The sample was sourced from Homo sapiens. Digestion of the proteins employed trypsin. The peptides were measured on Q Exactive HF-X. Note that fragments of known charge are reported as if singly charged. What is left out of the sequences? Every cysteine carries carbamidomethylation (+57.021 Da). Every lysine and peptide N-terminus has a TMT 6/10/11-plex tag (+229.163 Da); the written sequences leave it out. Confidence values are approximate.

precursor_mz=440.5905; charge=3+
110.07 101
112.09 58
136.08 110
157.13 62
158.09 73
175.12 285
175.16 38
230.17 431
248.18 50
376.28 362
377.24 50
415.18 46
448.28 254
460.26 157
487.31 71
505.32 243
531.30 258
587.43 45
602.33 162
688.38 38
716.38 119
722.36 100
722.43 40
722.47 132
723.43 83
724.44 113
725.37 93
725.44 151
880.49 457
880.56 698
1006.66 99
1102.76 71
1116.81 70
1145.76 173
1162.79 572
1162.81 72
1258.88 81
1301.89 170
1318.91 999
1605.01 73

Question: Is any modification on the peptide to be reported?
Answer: No modifications to list.

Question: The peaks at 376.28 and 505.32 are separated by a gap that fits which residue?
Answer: With a residue mass of 129.04, glutamate (E) matches the gap of 129.04.

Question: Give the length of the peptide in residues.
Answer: It has 8 residues.

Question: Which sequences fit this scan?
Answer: TEAANVEK
Probability: 0.99

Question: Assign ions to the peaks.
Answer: [(230.17, "cleaved tag"), (376.28, "y(1)"), (460.26, "b(2)"), (487.31, "y(2)-18"), (505.32, "y(2)"), (531.30, "b(3)"), (602.33, "b(4)"), (688.38, "a(5)"), (716.38, "b(5)")]

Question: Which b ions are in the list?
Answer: b2, b3, b4 and b5.

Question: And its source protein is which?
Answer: Regulator of nonsense transcripts 1 (UPF1, Q92900), residues 779 to 786.

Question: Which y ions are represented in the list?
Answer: y1 and y2.

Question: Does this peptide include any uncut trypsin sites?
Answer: Count: 0.